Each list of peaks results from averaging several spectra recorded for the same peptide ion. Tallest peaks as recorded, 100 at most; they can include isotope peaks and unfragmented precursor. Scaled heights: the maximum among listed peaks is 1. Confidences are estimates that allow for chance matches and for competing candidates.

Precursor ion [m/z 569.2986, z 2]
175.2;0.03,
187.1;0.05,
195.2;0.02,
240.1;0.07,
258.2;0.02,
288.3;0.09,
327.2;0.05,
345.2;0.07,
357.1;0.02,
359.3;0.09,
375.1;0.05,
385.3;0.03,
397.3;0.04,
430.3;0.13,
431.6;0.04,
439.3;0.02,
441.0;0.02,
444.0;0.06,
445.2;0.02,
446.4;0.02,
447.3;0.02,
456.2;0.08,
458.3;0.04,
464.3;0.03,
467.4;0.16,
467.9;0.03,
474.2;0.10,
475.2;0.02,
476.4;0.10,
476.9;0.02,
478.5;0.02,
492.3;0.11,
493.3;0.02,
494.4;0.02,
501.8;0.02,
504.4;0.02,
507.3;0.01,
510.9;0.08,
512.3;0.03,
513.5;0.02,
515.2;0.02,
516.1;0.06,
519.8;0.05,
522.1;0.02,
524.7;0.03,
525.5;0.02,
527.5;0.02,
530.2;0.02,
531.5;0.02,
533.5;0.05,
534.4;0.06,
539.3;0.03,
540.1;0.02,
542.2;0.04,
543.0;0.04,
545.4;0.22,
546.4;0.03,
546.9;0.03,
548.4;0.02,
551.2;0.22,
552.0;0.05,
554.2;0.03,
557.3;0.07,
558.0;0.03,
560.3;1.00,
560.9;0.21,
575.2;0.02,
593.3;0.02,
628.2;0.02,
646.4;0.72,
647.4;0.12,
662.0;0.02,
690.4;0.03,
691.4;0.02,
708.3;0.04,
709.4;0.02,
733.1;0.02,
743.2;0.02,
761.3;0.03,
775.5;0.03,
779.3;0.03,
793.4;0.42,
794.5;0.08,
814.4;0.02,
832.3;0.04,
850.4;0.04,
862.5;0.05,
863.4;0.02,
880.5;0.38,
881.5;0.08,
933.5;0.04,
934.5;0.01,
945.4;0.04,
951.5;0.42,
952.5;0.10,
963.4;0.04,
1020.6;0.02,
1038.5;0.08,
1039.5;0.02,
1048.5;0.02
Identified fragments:
* 175.2 = y1
* 288.3 = y2
* 359.3 = y3
* 430.3 = y4
* 545.4 = y5
* 646.4 = y6
* 793.4 = y7
* 880.5 = y8
* 951.5 = y9
* 476.4 = y9^2
* 1038.5 = y10
* 187.1 = b2
* 258.2 = b3
* 345.2 = b4
* 492.3 = b5
* 593.3 = b6
* 708.3 = b7
* 850.4 = b9
* 775.5 = y7-18
* 862.5 = y8-18
* 933.5 = y9-18
* 467.4 = y9-18^2
* 1020.6 = y10-18
* 240.1 = b3-18
* 327.2 = b4-18
* 474.2 = b5-18
* 690.4 = b7-18
* 761.3 = b8-18
* 464.3 = a5
* 560.3 = parent-18^2
* 475.2 = b5-18 iso1
* 493.3 = b5 iso1
* 546.4 = y5 iso1
* 647.4 = y6 iso1
* 691.4 = b7-18 iso1
* 709.4 = b7 iso1
* 794.5 = y7 iso1
* 881.5 = y8 iso1
* 952.5 = y9 iso1
* 1039.5 = y10 iso1
Candidate peptides:
- VSASFTDAALR [firm, 99%]
Modifications: none; Theoretical neutral mass: 1136.5826 Da; Protein: Fatty acid synthase subunit beta (fas1, Q9UUG0); Protein's organism: Schizosaccharomyces pombe; Order not shown by the fragments: none

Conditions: Sample from Schizosaccharomyces pombe. Fragmentation type: CID. The fragment scans are low resolution (about ±0.5 m/z).